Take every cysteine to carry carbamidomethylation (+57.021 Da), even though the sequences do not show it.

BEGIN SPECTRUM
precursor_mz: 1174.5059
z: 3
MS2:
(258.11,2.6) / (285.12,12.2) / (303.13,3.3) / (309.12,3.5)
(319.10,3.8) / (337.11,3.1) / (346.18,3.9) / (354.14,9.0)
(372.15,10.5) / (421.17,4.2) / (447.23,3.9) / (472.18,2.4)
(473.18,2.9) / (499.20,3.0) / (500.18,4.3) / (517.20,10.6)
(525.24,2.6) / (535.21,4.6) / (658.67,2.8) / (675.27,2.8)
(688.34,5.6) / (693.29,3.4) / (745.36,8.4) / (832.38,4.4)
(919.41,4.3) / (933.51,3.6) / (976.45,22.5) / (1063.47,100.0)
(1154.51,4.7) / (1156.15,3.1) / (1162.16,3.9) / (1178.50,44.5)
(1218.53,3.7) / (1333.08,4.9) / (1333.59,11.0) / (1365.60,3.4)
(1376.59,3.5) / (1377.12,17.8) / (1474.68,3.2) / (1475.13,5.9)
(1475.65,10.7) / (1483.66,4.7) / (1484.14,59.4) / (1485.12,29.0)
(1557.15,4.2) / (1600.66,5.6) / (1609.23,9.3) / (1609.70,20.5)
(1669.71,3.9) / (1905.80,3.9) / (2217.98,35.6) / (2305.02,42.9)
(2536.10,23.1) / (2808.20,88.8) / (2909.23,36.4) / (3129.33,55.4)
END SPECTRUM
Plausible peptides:
* GGSTSYGTGSETESPRNPSSAGSW[Trp->Kynurenin]NSGSSGPGSTGNR: 35%
Peaks accounted for: 1063.47 y12; 1485.12 y31++; 976.45 y11; 285.12 b4-H2O; 372.15 b5-H2O; 745.36 y8; 688.34 y7; 1154.51 y24++; 535.21 b6-H2O; 832.38 y9; 919.41 y10; 346.18 y3; 447.23 y4; 1669.71 y18; 693.29 b8-H2O; 303.13 b4

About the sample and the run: Organism: Homo sapiens. CSF 50 ul, RapigestSF denaturation, DTT reduction, IAM alkylation, overnight trypsin digestion, desalting; nanoLC (EASY-nLC 1000) Q Exactive Plus, 120 min gradient, DDA HCD. Recorded for this sample: material: cerebrospinal fluid. enzyme=trypsin. These are deconvoluted peaks, so an ion of higher charge, the precursor included, can appear at its 1+ m/z.